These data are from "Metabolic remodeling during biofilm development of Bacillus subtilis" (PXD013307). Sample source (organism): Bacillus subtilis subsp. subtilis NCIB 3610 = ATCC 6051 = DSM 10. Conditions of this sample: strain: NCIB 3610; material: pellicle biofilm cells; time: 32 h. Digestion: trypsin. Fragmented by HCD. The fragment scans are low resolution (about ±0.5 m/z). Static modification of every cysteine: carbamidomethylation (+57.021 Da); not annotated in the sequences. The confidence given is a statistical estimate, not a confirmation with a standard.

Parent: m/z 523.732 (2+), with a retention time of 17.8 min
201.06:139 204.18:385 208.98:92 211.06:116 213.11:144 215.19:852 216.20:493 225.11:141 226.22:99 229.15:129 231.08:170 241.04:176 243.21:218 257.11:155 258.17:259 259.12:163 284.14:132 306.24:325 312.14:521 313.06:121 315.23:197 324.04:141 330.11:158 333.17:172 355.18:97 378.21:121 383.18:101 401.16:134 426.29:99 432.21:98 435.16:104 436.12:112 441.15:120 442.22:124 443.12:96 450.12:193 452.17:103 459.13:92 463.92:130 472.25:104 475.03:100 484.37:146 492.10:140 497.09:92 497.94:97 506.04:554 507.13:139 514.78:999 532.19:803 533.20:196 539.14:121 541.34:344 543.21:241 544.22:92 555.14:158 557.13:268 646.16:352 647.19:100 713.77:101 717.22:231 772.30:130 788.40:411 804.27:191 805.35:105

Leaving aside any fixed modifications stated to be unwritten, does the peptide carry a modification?
No, there is none to report.

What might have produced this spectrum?
EEAANPEMR, very high, 99%

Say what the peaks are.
[(231.08, "a2"), (241.04, "b2-H2O"), (306.24, "y2"), (312.14, "b3-H2O"), (330.11, "b3"), (383.18, "b4-H2O"), (401.16, "b4"), (435.16, "y3"), (497.09, "b5-H2O"), (514.78, "precursor-H2O++"), (532.19, "y4"), (533.20, "y4 M+1"), (646.16, "y5"), (647.19, "y5 M+1"), (717.22, "y6"), (788.40, "y7")]

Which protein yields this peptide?
Uncharacterized membrane protein YuzA (yuzA, O32087), residues 70 to 78.